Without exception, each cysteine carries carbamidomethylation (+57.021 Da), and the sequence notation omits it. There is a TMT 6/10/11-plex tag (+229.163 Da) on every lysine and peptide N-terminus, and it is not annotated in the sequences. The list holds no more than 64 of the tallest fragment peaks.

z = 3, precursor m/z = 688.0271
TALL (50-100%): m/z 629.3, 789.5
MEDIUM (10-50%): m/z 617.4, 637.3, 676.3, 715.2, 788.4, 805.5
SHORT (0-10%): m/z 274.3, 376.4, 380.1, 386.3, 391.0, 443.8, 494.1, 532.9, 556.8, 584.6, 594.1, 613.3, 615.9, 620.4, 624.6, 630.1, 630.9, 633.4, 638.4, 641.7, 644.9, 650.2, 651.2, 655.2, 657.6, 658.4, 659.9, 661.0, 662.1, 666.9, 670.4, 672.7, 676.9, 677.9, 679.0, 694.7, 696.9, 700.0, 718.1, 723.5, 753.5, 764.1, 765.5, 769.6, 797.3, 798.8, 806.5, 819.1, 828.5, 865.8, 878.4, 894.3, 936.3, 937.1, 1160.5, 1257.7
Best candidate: TIITM[+15.9949]PPGQNFPMDVR
Est. probability: 0.98
Monoisotopic mass: 2061.0590 Da; Matched intensity: 35%; Bond coverage: 6 of 15; From protein: Translocon-associated protein subunit beta (PAPYR_460, A0ABQ8UXJ0)
Matched peaks: y_5 = 617.4 | y_11++ = 629.3 | b_4 = 658.4 | b_11++ = 723.5 | y_13++ = 753.5 | b_5-NH3 = 788.4 | b_5 = 805.5 | b_5 iso1 = 806.5 | y_7 = 878.4 | y_10 = 1160.5 | y_11 = 1257.7

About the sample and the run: The sample under study is from Paratrimastix pyriformis. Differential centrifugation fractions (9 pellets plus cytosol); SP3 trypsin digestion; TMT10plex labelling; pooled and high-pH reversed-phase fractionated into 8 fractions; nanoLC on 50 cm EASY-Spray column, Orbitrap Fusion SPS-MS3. Conditions of this sample: material: cells; tmt channels: differential centrifugation subcellular fractions (LOPIT). The digest was prepared with trypsin. Measured on Orbitrap Fusion (CID). Fragment masses are of low resolution, good to about 0.5 m/z.